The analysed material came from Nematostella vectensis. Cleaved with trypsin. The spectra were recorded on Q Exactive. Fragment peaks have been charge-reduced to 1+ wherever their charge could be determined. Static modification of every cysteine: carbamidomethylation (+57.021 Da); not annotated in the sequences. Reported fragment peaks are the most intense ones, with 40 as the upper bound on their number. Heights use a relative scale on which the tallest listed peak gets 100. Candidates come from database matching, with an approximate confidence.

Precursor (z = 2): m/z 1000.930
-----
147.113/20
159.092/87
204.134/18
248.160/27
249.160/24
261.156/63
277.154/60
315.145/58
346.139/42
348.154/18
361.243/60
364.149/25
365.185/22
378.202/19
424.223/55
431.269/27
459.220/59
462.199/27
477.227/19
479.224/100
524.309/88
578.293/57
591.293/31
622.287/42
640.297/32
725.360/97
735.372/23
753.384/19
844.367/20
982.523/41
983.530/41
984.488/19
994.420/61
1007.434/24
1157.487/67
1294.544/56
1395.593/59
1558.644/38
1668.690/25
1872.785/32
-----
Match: GAWQYTHYGCWCGLGGK (very high)
Mods: only the fixed ones; Formula: C90H121N25O24S2; Monoisotopic mass: 1999.8458 Da; Share of listed intensity explained: 39%; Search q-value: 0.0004; Source protein: Phospholipase A2-like central domain-containing protein (NEMVEDRAFT_v1g105508, A7S5K1); Protein positions: 31-47; Taxon: Nematostella vectensis; Precursor neutral mass: 1999.845 Da
Explained peaks:
* 159.092 = imm(W)
* 1157.487 = y10
* 261.156 = y3
* 994.420 = y9
* 1395.593 = y12
* 315.145 = b3
* 1294.544 = y11
* 1558.644 = y13
* 1872.785 = y15
* 591.293 = y6
* 1668.690 = y14-H2O
* 1007.434 = b8
* 147.113 = y1
* 844.367 = b7
* 204.134 = y2